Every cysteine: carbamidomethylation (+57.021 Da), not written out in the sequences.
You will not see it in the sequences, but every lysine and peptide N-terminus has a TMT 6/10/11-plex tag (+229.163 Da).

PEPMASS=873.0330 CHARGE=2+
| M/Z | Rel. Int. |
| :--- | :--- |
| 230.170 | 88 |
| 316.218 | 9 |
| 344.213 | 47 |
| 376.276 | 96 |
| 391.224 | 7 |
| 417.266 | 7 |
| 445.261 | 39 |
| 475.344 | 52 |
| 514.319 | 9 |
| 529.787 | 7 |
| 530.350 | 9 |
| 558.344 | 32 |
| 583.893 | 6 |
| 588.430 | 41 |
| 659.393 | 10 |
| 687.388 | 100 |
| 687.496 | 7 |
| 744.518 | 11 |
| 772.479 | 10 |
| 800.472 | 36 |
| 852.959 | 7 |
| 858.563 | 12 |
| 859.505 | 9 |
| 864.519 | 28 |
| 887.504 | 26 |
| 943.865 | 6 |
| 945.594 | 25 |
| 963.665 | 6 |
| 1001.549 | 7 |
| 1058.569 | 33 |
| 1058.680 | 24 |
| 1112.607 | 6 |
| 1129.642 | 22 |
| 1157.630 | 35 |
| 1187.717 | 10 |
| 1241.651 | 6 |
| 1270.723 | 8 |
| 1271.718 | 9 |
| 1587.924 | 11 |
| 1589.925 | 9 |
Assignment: NTLELSNGVIVK
P(correct): 0.99
Modifications: only the fixed ones
Molecular formula: C72[13C]8H139N17[15N]2O23
Mass error: +0.8 ppm
Protein match: Apolipoprotein B-100 (APOB, P04114)
Species: Homo sapiens
Neutral mass: 1744.051 Da
Order not fixed by the main ion series: none
Peak assignments: cleaved tag 230.170, a1 316.218, b1 344.213, y1 376.276, a2 417.266, b2 445.261, y2 475.344, a3 530.350, b3 558.344, y3 588.430, a4 659.393, b4 687.388, y4 687.496, y5 744.518, a5 772.479, b5 800.472, y6 858.563, a6 859.505, prec-NH3++ 864.519, b6 887.504, y7 945.594, b7 1001.549, b8 1058.569, y8 1058.680, a9 1129.642, b9 1157.630, y9 1187.717, b10 1270.723, b10 iso1 1271.718

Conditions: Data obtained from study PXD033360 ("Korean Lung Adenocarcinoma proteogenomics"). Species of origin: Homo sapiens. Sample conditions: material: lung tissue; clinical group: never-smoker lung adenocarcinoma without EGFR or ALK alteration; extract: tryptic peptides, high-pH reversed-phase fraction, global proteome; fraction: 6. Cleavage enzyme: trypsin. The instrument was Q Exactive, and the fragmentation method was HCD.